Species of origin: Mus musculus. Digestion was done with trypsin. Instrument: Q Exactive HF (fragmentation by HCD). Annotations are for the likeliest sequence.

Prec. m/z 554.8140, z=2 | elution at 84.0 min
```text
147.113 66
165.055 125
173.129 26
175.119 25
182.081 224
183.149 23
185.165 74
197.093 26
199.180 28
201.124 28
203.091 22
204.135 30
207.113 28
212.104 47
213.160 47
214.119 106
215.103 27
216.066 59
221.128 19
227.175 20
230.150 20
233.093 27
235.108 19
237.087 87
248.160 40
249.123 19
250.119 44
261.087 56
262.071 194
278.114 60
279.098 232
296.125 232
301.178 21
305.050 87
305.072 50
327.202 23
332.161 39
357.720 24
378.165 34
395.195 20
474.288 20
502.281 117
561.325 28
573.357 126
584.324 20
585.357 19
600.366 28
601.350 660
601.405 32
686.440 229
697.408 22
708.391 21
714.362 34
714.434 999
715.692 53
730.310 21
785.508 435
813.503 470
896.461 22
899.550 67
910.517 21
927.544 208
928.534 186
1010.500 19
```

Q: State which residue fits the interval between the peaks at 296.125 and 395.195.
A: Observed 99.070, residue mass 99.068, matched to valine (V).

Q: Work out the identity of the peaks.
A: 182.08 -> y1 | 185.17 -> internal-VL-28 | 213.16 -> internal-VL | 214.12 -> internal-VN | 278.11 -> y2-18 | 279.10 -> y2-17 | 296.13 -> y2 | 301.18 -> b5^2 | 327.20 -> internal-LVN | 357.72 -> b6^2 | 378.17 -> y3-17 | 395.20 -> y3 | 474.29 -> a4 | 502.28 -> b4 | 573.36 -> a5 | 584.32 -> b5-17 | 601.35 -> b5 | 686.44 -> a6 | 697.41 -> b6-17 | 714.43 -> b6 | 785.51 -> a7 | 813.50 -> b7 | 899.55 -> a8 | 910.52 -> b8-17 | 927.54 -> b8

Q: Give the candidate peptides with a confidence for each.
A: RTLMVLVNY, 99%

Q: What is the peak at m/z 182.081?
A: m/z: 182.081 | Ion: y1 | Description: the last residue (Y), charge 1+

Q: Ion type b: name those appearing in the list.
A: b4, b5, b6, b7 and b8.

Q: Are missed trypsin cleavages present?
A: Missed cleavages: 1; C-terminal to R1.

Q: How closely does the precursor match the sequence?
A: theoretical_mz=554.8128; error=+2.2 ppm.